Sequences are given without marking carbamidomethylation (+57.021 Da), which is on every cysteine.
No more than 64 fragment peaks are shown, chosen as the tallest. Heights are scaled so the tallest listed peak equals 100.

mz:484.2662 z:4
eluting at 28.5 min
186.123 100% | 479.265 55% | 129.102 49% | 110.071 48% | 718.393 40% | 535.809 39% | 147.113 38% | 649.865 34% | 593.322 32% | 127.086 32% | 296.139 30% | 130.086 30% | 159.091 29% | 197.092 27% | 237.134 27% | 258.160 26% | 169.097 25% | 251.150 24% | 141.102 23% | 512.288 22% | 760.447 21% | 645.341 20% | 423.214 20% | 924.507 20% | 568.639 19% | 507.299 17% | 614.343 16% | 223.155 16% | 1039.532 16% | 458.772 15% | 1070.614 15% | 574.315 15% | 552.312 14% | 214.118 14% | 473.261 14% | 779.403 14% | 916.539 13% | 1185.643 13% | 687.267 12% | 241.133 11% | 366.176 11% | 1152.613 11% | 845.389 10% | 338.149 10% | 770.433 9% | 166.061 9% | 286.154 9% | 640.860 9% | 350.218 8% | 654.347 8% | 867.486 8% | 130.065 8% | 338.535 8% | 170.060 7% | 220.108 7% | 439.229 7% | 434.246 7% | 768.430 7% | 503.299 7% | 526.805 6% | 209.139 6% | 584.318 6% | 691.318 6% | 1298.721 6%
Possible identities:
1. NVWVHLDGPGVTRPMKK (very strong)
Modified residues: none
Molecular formula: C87H140N26O22S
Calculated mass: 1933.0356 Da
Error: +0.0 ppm
Bond coverage: 11 of 16
Taxon: Homo sapiens
Peak labels: 147.113 = y1, 503.299 = y4, 760.447 = y6, 916.539 = y8, 458.772 = y8++, 507.299 = y9++, 338.535 = y9+++, 1070.614 = y10, 535.809 = y10++, 1185.643 = y11, 593.322 = y11++, 1298.721 = y12, 649.865 = y12++, 718.393 = y13++, 479.265 = y13+++, 512.288 = y14+++, 574.315 = y15+++, 214.118 = b2, 129.102 = y1-H2O, 130.086 = y1-NH3, 526.805 = y10-H2O++, 584.318 = y11-H2O++, 640.860 = y12-H2O++, 197.092 = b2-NH3, 186.123 = a2, 209.139 = VH-CO internal, 223.155 = HL-CO internal, 237.134 = VH internal, 251.150 = HL internal, 258.160 = VW-CO internal, 286.154 = VW internal, 350.218 = VHL internal, 366.176 = HLD internal, 423.214 = WVH internal, 110.071 = Imm-H, 159.091 = Imm-W

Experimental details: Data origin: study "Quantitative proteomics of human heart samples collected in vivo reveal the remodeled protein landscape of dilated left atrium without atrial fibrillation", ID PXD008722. This sample is of Homo sapiens origin. Conditions of this sample: material: right atrium biopsy; clinical group: mitral valve regurgitation; fraction: 6. The sample was digested using trypsin. Spectra were acquired by HCD fragmentation; the instrument was Q Exactive.